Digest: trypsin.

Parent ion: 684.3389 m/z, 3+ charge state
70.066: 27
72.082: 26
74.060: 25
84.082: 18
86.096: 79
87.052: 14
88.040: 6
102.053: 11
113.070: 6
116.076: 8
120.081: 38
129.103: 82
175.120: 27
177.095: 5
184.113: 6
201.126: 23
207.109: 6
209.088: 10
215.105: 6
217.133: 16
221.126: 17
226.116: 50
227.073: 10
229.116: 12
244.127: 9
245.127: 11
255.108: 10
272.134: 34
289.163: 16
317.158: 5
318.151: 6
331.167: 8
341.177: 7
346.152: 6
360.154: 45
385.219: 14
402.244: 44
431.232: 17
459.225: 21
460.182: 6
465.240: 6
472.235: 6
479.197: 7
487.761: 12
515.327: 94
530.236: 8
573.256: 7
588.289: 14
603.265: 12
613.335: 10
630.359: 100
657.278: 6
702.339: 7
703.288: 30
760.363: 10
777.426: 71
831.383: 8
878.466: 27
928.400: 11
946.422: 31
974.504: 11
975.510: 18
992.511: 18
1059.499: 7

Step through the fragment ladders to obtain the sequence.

With a charge of 3+, the precursor at m/z 684.3389 amounts to 2049.995 Da as a neutral molecule.

y ladder, read from the C-terminal end, beginning with water plus a proton (19.018):
y1 175.120: +156.102 = R
y2 289.163: +114.043 = N
y3 402.244: +113.081 = L/I
y4 515.327: +113.083 = L/I
y5 630.359: +115.032 = D
y6 777.426: +147.067 = F
y7 878.466: +101.040 = T
y8 992.511: +114.045 = N
Beyond the last y ion, up to the whole peptide (MH+): 1058.49 = a gap (residues unknown)

b series, N-terminal end first, starting from the mass of a proton (1.007):
b2 244.127: +243.120 = a gap, perhaps D + K, or G + W, or R + S
b3 341.177: +97.050 = P
b5 603.265: +262.088 = a gap, perhaps D + F, or M + M
b6 702.339: +99.074 = V
b7 831.383: +129.044 = E
b8 946.422: +115.039 = D
b9 1059.499: +113.077 = L/I

Reading, N- to C-terminus: {243.120}P{262.088}VEDLNTFDLLNR (unresolved stretches are given as masses). Each L may be isoleucine.

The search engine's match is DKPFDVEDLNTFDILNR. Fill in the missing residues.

- DK: calculated 243.122, observed 243.120
- FD: calculated 262.095, observed 262.088
Whole peptide: calculated 2050.001 Da, measured 2049.995.

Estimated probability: 0.99
Labelled peaks: y1 175.120; y2 289.163; y3 402.244; y4 515.327; y5 630.359; y6 777.426; y7 878.466; y8 992.511; b2 244.127; b3 341.177; b5 603.265; b6 702.339; b7 831.383; b8 946.422; b9 1059.499; b9++ 530.236; y2-NH3 272.134; y3-NH3 385.219; y5-NH3 613.335; y7-NH3++ 431.232; y8-H2O 974.504; y8-NH3 975.510; y8-H2O++ 487.761; b2-H2O 226.116; b8-H2O 928.400; a1 88.040; internal VE-CO 201.126; internal DV 215.105; internal PF-CO 217.133; internal VE 229.116; internal PF 245.127; internal PFD 360.154; internal PFDV 459.225; internal PFDVED 703.288; imm(P) 70.066; imm(V) 72.082; imm(T) 74.060; imm(K-NH3) 84.082; imm(L/I) 86.096; imm(N) 87.052; imm(E) 102.053; imm(F) 120.081